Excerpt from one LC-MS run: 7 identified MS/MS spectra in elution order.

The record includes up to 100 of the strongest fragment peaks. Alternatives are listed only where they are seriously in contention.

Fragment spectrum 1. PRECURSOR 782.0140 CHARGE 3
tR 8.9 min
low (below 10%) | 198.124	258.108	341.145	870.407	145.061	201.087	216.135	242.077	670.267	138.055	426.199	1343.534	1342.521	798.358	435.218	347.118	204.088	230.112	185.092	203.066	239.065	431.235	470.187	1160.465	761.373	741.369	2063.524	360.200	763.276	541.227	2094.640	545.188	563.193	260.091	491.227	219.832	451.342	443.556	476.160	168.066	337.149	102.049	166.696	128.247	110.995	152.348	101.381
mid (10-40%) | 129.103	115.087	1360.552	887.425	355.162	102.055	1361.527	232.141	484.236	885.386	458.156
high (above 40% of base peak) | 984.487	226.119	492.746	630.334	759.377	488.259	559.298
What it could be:
1. GSDSESKPDQEAEPQEAAGAQGR (prob. 99%)
Monoisotopic mass: 2343.0211 Da; Bond coverage: 15 of 22
Assignments: 232.141 y2, 360.200 y3, 431.235 y4, 488.259 y5, 559.298 y6, 630.334 y7, 759.377 y8, 887.425 y9, 984.487 y10, 492.746 y10^2+, 145.061 b2, 260.091 b3, 347.118 b4, 476.160 b5, 563.193 b6, 1160.465 b11, 1360.552 b13, 741.369 y8-H2O, 870.407 y9-NH3, 435.218 y9-H2O^2+, 484.236 y10-NH3^2+, 242.077 b3-H2O, 458.156 b5-H2O, 545.188 b6-H2O, 337.149 b7-H2O^2+, 1342.521 b13-H2O, 1343.534 b13-NH3, 198.124 int(PQ-CO), 201.087 int(EA), 203.066 int(SD), 216.135 int(SK), 226.119 int(PQ), 230.112 int(QE-CO), 258.108 int(QE), 341.145 int(PDQ), 355.162 int(EPQ), 426.199 int(AEPQ), 470.187 int(PDQE), 541.227 int(PDQEA), 670.267 int(PDQEAE), 102.055 immonium E

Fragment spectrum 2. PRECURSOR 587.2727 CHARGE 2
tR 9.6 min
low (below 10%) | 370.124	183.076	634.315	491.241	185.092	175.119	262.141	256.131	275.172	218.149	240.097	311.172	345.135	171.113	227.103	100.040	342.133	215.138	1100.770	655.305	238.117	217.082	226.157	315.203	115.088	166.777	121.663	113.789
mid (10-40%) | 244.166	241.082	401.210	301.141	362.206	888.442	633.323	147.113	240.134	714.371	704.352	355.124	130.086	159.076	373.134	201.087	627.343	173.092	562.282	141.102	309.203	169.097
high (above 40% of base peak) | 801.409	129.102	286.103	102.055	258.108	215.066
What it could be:
1. (ac)-GDASPAAAESGAK (prob. 99%)
Monoisotopic mass: 1172.5309 Da; Bond coverage: 12 of 12
Assignments: 147.113 y1, 218.149 y2, 275.172 y3, 362.206 y4, 491.241 y5, 562.282 y6, 633.323 y7, 704.352 y8, 801.409 y9, 401.210 y9^2+, 888.442 y10, 100.040 b1, 215.066 b2, 286.103 b3, 373.134 b4, 129.102 y1-H2O, 130.086 y1-NH3, 355.124 b4-H2O, 258.108 a3, 141.102 int(PA-CO), 159.076 int(AS), 169.097 int(PA), 173.092 int(AE-CO), 183.076 int(AE-H2O), 185.092 int(SP), 201.087 int(AE), 217.082 int(ES), 238.117 int(ASP-H2O), 240.134 int(PAA), 256.131 int(ASP), 311.172 int(PAAA), 102.055 immonium E

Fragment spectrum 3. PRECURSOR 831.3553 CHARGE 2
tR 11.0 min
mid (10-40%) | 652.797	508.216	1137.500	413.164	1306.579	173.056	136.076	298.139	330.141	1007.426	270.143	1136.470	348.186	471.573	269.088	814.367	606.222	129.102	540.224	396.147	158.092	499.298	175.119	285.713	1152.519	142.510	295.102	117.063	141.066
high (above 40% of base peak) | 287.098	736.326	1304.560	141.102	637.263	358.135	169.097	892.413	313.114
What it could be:
1. GDNAPAEDGVVEC(cam)NSK (prob. 99%)
Monoisotopic mass: 1660.6999 Da; Bond coverage: 10 of 15
Assignments: 348.186 y3, 508.216 y4, 637.263 y5, 736.326 y6, 892.413 y8, 1007.426 y9, 1136.470 y10, 1304.560 y12, 652.797 y12^2+, 173.056 b2, 287.098 b3, 358.135 b4, 129.102 y1-H2O, 269.088 b3-H2O, 330.141 a4, 141.102 int(AP-CO), 169.097 int(AP), 298.139 int(PAE), 413.164 int(PAED)

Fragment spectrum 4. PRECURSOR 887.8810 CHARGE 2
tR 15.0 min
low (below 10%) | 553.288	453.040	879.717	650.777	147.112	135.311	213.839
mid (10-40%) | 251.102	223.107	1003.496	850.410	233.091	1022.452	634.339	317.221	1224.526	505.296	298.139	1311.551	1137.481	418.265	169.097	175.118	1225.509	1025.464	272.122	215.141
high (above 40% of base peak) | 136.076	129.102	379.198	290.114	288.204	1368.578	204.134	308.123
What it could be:
1. YSGVGSSDGN(deam)SEESTLGK (prob. 99%)
Monoisotopic mass: 1773.7541 Da; Bond coverage: 14 of 17
Assignments: 147.112 y1, 204.134 y2, 317.221 y3, 418.265 y4, 505.296 y5, 634.339 y6, 850.410 y8, 1022.452 y10, 1137.481 y11, 1224.526 y12, 1311.551 y13, 1368.578 y14, 251.102 b2, 308.123 b3, 129.102 y1-H2O, 233.091 b2-H2O, 290.114 b3-H2O, 223.107 a2, 136.076 immonium Y

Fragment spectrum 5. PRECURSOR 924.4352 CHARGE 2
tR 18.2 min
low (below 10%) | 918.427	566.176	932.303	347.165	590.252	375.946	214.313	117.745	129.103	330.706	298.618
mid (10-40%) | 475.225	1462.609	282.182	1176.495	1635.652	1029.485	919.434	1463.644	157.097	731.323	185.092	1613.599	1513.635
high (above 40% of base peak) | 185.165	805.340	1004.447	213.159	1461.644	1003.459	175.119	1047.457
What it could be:
1. VISSPSTEELSQDQGDR (prob. 99%)
Monoisotopic mass: 1846.8545 Da; Bond coverage: 10 of 16
Assignments: 175.119 y1, 347.165 y3, 475.225 y4, 590.252 y5, 805.340 y7, 918.427 y8, 1047.457 y9, 1176.495 y10, 1461.644 y13, 731.323 y13^2+, 213.159 b2, 282.182 b3-H2O, 185.165 a2, 157.097 int(SP-CO), 185.092 int(SP)

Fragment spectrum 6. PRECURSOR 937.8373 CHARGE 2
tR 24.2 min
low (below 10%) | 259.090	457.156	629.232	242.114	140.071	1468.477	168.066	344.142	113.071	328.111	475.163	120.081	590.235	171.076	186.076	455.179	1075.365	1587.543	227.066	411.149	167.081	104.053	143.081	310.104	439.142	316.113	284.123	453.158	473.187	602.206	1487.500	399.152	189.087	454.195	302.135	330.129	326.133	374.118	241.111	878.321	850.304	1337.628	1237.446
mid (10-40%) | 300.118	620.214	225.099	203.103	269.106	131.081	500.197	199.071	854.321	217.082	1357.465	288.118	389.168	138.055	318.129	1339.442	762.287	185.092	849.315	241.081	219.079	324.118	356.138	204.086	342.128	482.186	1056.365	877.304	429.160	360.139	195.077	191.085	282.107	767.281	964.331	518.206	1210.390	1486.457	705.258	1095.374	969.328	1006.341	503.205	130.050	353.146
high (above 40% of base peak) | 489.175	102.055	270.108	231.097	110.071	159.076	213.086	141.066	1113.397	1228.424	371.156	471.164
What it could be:
1. ASETEEN(deam)GSDSFMHSMD (prob. 99%)
Monoisotopic mass: 1873.6618 Da; Bond coverage: 12 of 16
Assignments: 489.175 y4, 620.214 y5, 767.281 y6, 854.321 y7, 969.328 y8, 1056.365 y9, 1113.397 y10, 1228.424 y11, 1357.465 y12, 1587.543 y14, 159.076 b2, 288.118 b3, 389.168 b4, 518.206 b5, 762.287 b7, 471.164 y4-H2O, 602.206 y5-H2O, 1095.374 y10-H2O, 1339.442 y12-H2O, 1468.477 y13-H2O, 141.066 b2-H2O, 270.108 b3-H2O, 371.156 b4-H2O, 500.197 b5-H2O, 629.232 b6-H2O, 1237.446 b12-H2O, 131.081 a2, 189.087 int(SE-CO), 191.085 int(SM-CO), 199.071 int(SE-H2O), 203.103 int(ET-CO), 213.086 int(ET-H2O), 217.082 int(SE), 219.079 int(SM), 225.099 int(HS), 231.097 int(ET), 241.081 int(EE-H2O), 241.111 int(MH-CO), 259.090 int(EE), 269.106 int(MH), 300.118 int(SET-H2O), 318.129 int(SET), 342.128 int(ETE-H2O), 356.138 int(MHS), 360.139 int(ETE), 374.118 int(EEN(deam)), 475.163 int(TEEN(deam)), 503.205 int(SFMH), 102.055 immonium E, 104.053 immonium M, 110.071 immonium H, 120.081 immonium F

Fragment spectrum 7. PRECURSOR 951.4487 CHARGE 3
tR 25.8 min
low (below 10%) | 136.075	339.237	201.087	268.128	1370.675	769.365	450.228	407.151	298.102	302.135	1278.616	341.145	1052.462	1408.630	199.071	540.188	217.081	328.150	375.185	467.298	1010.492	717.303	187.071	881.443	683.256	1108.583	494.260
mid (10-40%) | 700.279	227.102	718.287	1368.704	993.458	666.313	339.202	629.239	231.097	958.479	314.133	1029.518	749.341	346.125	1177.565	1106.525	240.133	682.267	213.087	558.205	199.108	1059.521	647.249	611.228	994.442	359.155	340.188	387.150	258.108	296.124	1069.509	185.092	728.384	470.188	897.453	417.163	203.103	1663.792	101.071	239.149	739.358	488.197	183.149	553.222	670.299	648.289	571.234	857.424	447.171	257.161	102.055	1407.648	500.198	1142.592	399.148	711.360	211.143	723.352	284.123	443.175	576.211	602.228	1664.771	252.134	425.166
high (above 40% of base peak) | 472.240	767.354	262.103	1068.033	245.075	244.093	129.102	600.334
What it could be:
1. ETTEDAAPPGPTSETPELATEQKPIQD (prob. 99%)
Monoisotopic mass: 2851.3247 Da; Bond coverage: 14 of 26
Assignments: 262.103 y2, 375.185 y3, 472.240 y4, 600.334 y5, 728.384 y6, 857.424 y7, 958.479 y8, 1029.518 y9, 1142.592 y10, 1368.704 y12, 1068.033 y20^2+, 231.097 b2, 576.211 b5, 647.249 b6, 718.287 b7, 244.093 y2-H2O, 245.075 y2-NH3, 711.360 y6-NH3, 1010.492 y19-H2O^2+, 1059.521 y20-NH3^2+, 213.087 b2-H2O, 314.133 b3-H2O, 443.175 b4-H2O, 558.205 b5-H2O, 629.239 b6-H2O, 700.279 b7-H2O, 102.055 a1, 203.103 a2, 183.149 int(PI-CO), 187.071 int(DA), 199.071 int(SE-H2O), 199.108 int(PT), 211.143 int(PI), 217.081 int(SE), 227.102 int(PE), 240.133 int(AAP), 252.134 int(PPG), 257.161 int(QK), 258.108 int(EQ), 284.123 int(ATE-H2O), 302.135 int(ATE), 328.150 int(ETP), 339.202 int(PIQ), 339.237 int(KPI), 340.188 int(PEL), 341.145 int(TEQ-H2O), 346.125 int(TED), 359.155 int(TEQ), 387.150 int(EDAA), 417.163 int(TEDA), 447.171 int(TTED), 467.298 int(QKPI), 101.071 immonium Q

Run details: The sample was obtained from Homo sapiens. Fragmentation type: HCD.